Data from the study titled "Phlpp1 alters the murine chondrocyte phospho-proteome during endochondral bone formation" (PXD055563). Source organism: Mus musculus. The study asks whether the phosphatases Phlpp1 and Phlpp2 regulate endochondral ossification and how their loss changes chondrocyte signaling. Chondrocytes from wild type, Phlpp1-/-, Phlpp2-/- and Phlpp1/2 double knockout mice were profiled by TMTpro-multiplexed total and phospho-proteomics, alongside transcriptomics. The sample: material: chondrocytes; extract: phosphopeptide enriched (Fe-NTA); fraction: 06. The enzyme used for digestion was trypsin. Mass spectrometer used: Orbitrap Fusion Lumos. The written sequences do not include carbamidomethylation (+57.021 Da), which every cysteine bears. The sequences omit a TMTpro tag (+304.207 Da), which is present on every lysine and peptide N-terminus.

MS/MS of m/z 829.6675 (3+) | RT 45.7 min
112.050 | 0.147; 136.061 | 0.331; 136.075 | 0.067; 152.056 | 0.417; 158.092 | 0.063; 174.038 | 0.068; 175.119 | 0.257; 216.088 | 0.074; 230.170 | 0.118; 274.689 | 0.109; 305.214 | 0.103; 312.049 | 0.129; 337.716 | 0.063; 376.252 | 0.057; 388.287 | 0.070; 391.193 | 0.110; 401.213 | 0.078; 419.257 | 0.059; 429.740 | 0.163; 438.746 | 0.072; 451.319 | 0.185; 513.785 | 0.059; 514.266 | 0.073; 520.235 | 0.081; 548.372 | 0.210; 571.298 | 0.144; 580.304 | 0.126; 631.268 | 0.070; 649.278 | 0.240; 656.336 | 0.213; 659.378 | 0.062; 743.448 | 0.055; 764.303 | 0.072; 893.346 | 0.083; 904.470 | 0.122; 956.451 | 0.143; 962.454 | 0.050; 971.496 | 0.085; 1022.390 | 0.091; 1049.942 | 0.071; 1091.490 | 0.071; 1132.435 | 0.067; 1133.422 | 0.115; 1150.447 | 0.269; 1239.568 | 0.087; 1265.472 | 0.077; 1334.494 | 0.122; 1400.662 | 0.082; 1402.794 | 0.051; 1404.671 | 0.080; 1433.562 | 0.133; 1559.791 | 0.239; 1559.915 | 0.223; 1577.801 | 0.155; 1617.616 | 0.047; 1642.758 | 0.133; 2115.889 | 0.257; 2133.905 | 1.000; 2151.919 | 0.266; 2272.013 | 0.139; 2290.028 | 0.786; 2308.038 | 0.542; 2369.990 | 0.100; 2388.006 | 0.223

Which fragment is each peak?
158.09 is y1-NH3; 175.12 is y1; 305.21 is cleaved tag; 337.72 is b3²⁺; 391.19 is y3; 419.26 is b1; 429.74 is b5-H3PO4²⁺; 520.24 is y4; 631.27 is y5-H2O; 649.28 is y5; 743.45 is b4-H3PO4; 764.30 is y6; 893.35 is y7; 956.45 is b5; 1022.39 is y8; 1132.44 is y9-H2O; 1133.42 is y9-NH3; 1150.45 is y9; 1239.57 is b8-H3PO4; 1265.47 is y10; 1334.49 is y11-H3PO4; 1433.56 is y12-H3PO4

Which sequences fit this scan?
NVRS[+79.9663]DVS[+79.9663]DQEEDEESER, high, 99%

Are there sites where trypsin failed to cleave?
Missed cleavages: 1; C-terminal to R3.